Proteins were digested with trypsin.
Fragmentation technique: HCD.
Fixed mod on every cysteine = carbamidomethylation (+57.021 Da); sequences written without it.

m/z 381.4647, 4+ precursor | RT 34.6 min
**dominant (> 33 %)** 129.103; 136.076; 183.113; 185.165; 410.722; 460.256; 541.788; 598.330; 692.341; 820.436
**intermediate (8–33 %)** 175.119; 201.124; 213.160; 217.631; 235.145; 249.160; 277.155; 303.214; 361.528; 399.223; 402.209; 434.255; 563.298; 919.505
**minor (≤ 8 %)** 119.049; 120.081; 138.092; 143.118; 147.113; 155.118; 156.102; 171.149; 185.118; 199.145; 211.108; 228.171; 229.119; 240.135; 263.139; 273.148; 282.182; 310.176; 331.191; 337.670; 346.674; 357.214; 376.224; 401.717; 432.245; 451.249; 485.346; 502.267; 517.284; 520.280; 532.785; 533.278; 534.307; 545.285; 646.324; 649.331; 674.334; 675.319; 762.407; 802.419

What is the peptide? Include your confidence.
EVVLYVKEEMKR (0.99)

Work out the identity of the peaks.
* 136.076 = immonium Y
* 171.149 = int(VV-CO)
* 175.119 = y1+
* 185.165 = int(VL-CO)
* 199.145 = int(VV)
* 201.124 = a2+
* 211.108 = b2-H2O+
* 213.160 = int(VL)
* 217.631 = y3++
* 228.171 = int(VK)
* 229.119 = b2+
* 235.145 = int(YV-CO)
* 249.160 = int(LY-CO)
* 263.139 = int(YV)
* 273.148 = y4-H2O++
* 277.155 = int(LY)
* 303.214 = y2+
* 310.176 = b3-H2O+
* 337.670 = y5-H2O++
* 346.674 = y5++
* 357.214 = int(VKE)
* 361.528 = y8+++
* 376.224 = int(VLY)
* 399.223 = y9+++
* 401.717 = y6-H2O++
* 402.209 = y6-NH3++
* 410.722 = y6++
* 432.245 = y10+++
* 434.255 = y3+
* 451.249 = y7-H2O++
* 460.256 = y7++
* 520.280 = int(YVKE)
* 532.785 = y8-H2O++
* 533.278 = y8-NH3++
* 541.788 = y8++
* 545.285 = y4-H2O+
* 563.298 = y4+
* 598.330 = y9++
* 674.334 = y5-H2O+
* 675.319 = y5-NH3+
* 692.341 = y5+
* 802.419 = y6-H2O+
* 820.436 = y6+
* 919.505 = y7+

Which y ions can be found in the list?
y1, y2, y3, y4, y5, y6, y7, y8, y9 and y10.

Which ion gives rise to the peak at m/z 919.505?
mz=919.505; ion=y7+; description=the last 7 residues (VKEEMKR), charge 1+